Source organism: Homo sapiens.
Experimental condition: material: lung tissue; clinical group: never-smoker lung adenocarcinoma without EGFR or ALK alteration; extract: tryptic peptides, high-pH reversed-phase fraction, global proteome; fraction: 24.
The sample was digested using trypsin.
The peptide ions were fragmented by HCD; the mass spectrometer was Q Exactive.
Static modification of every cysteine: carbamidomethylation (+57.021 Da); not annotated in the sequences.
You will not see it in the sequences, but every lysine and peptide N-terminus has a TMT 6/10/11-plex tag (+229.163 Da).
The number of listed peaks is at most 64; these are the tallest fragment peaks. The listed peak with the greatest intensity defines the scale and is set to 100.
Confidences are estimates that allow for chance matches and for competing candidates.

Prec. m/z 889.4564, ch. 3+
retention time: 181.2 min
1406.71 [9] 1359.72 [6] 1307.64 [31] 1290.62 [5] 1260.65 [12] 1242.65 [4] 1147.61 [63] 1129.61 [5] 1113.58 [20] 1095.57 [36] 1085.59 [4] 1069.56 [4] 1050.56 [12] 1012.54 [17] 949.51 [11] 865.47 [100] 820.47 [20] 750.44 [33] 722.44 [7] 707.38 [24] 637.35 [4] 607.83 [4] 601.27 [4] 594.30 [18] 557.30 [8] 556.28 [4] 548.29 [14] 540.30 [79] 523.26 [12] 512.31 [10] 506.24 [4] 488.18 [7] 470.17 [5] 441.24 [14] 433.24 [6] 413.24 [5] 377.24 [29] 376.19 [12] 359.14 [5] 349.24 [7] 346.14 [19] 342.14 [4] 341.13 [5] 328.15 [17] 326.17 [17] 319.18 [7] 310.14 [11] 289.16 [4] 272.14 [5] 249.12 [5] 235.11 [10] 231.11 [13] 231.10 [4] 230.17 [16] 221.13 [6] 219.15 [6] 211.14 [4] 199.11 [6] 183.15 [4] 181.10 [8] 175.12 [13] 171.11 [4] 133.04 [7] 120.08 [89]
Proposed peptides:
* FYPLDFTFVCPTEIIAFSNR 99%
From protein: Peroxiredoxin-2 (PRDX2, P32119); Location: 42-61; Protein's organism: Homo sapiens; Specificity: one end was not made by the enzyme; Residues whose order the peaks leave open: none
Peak assignments: 120.08 -> imm F | 133.04 -> imm C(cam) | 171.11 -> int PT-CO | 175.12 -> y1 | 181.10 -> int PT-H2O | 183.15 -> int PL-CO | 199.11 -> int PT | 211.14 -> int PL | 221.13 -> int FT-CO | 230.17 -> tag ion | 231.10 -> int TE | 231.11 -> int FT-H2O | 235.11 -> int FS | 249.12 -> int FT | 272.14 -> y2-NH3 | 289.16 -> y2 | 310.14 -> int PTE-H2O | 326.17 -> int PLD | 328.15 -> int PTE | 341.13 -> int CPT-H2O | 349.24 -> a1 | 359.14 -> int CPT | 376.19 -> y3 | 377.24 -> b1 | 441.24 -> int PTEI | 488.18 -> int CPTE | 506.24 -> y4-NH3 | 512.31 -> a2 | 523.26 -> y4 | 540.30 -> b2 | 594.30 -> y5 | 637.35 -> b3 | 707.38 -> y6 | 722.44 -> a4 | 750.44 -> b4 | 820.47 -> y7 | 865.47 -> b5 | 949.51 -> y8 | 1012.54 -> b6 | 1050.56 -> y9 | 1085.59 -> a7 | 1095.57 -> b7-H2O | 1113.58 -> b7 | 1129.61 -> y10-H2O | 1147.61 -> y10 | 1242.65 -> b8-H2O | 1260.65 -> b8 | 1290.62 -> y11-NH3 | 1307.64 -> y11 | 1359.72 -> b9 | 1406.71 -> y12